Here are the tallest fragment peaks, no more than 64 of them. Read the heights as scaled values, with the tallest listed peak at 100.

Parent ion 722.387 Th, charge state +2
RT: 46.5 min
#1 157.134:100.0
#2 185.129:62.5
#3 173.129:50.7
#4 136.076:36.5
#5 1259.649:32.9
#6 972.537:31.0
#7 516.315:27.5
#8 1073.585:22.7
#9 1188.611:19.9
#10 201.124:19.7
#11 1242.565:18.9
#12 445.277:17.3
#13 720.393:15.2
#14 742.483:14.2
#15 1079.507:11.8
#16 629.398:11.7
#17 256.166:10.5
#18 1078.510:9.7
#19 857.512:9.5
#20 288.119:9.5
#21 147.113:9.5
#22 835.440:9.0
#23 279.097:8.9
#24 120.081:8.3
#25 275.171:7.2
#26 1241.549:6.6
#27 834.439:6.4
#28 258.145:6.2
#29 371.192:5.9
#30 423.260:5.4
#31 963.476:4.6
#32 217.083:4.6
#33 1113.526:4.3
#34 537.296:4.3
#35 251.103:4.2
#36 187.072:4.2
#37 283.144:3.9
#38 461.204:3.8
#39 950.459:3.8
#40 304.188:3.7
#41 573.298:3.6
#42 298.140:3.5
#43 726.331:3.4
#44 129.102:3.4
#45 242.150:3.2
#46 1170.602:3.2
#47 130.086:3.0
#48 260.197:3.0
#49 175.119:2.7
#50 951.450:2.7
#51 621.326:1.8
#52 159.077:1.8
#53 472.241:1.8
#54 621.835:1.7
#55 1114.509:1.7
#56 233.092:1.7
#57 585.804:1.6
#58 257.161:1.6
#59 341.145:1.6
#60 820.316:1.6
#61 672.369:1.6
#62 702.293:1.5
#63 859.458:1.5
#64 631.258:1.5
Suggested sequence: AIADTN(+0.98)DLIAGLQK (prob. 99%)
Molecular formula: C62H106N16O23
Theoretical neutral mass: 1442.7617 Da
Share of listed intensity explained: 62%
Bonds covered: 11 of 13
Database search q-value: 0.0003
Protein's organism: Synechocystis sp.
Neutral mass: 1442.759 Da
Stretches of unproven order: A1-I2, G11-L12
Interpreted peaks:
y1 +K: 147.113
y2 +Q: 275.171
y4 +GL: 445.277
y5 +A: 516.315
y6 +I: 629.398
y7 +L: 742.483
y8 +D: 857.512
y9 +N(+0.98): 972.537
y10 +T: 1073.585
y10^2+: 537.296
y11 +D: 1188.611
y12 +A: 1259.649
b2 +AI: 185.129
b3 +A: 256.166
b4 +D: 371.192
b5 +T: 472.241
b7 +N(+0.98)D: 702.293
y1-18: 129.102
y1-17: 130.086
y2-18: 257.161
y2-17: 258.145
y11-18: 1170.602
y11-18^2+: 585.804
y12-18^2+: 621.326
a2: 157.134
AD-28 internal: 159.077
AD internal: 187.072
DT internal: 217.083
LQ internal: 242.150
ADT internal: 288.119

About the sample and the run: Organism(s): Synechocystis sp. PCC 6803 substr. GT-I. The sample: strain: PCC 6803 substrain GT-I; material: cells; medium: BG-11; setting: turbidostat photobioreactor, artificial day-night light regime, 7% CO2. enzyme=trypsin. Which instrument and fragmentation? Q Exactive HF and HCD.